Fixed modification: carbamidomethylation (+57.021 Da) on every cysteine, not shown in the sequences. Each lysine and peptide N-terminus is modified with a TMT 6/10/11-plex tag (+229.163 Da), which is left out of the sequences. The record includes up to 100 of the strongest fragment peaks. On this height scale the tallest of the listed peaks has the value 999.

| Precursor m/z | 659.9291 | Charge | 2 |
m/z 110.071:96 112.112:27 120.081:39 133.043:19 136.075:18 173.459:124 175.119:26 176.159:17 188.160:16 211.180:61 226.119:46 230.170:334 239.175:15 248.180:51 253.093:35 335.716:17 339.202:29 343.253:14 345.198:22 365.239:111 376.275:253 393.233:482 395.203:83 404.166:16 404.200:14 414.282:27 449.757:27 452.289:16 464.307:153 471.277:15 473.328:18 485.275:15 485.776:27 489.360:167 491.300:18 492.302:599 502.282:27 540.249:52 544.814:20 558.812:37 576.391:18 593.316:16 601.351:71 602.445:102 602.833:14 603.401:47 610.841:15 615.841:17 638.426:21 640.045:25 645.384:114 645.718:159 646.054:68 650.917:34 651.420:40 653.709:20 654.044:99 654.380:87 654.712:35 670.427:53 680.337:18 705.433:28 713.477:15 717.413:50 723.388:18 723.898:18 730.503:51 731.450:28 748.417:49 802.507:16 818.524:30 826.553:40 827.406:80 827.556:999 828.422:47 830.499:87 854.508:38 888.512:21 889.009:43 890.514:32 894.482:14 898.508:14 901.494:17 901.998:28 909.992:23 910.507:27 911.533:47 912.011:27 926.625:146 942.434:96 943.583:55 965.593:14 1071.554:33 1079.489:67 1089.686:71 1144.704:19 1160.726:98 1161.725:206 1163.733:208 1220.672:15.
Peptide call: YVPQLLK
ID confidence: 0.99
Modifications: only the fixed ones
Chemical formula: C58[13C]8H109N11[15N]2O14
Theoretical neutral mass: 1317.8426 Da
Precursor error: +0.8 ppm
Backbone bonds with an ion: 6 of 6
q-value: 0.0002
Source protein: Ecto-ADP-ribosyltransferase 3 (ART3, Q13508)
Residues: 51-57
Residues the ladder does not order: none
Marked peaks:
- 136.08: imm(Y)
- 226.12: internal PQ
- 230.17: intact tag
- 339.20: internal PQL
- 365.24: a_1
- 376.28: y_1
- 393.23: b_1
- 414.28: y_5²⁺
- 452.29: internal PQLL
- 464.31: a_2
- 489.36: y_2
- 492.30: b_2
- 602.45: y_3
- 651.42: precursor-NH3²⁺
- 713.48: y_4-NH3
- 717.41: b_4
- 730.50: y_4
- 802.51: a_5
- 827.56: y_5
- 830.50: b_5
- 926.63: y_6
- 943.58: b_6
Probably mixed in: SQGVFCCGPSPLTAIR [z=3] - y_1 175.12, b_3 502.28, b_4 601.35, y_6 670.43, b_5 748.42, y_8 854.51, y_9 911.53

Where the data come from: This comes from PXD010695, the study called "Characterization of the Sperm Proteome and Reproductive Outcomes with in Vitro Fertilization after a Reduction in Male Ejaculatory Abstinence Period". The sample was taken from Homo sapiens. Conditions of this sample: material: sperm from semen; clinical group: normal. The digesting enzyme was trypsin. Instrument = Orbitrap Fusion; fragmentation = HCD.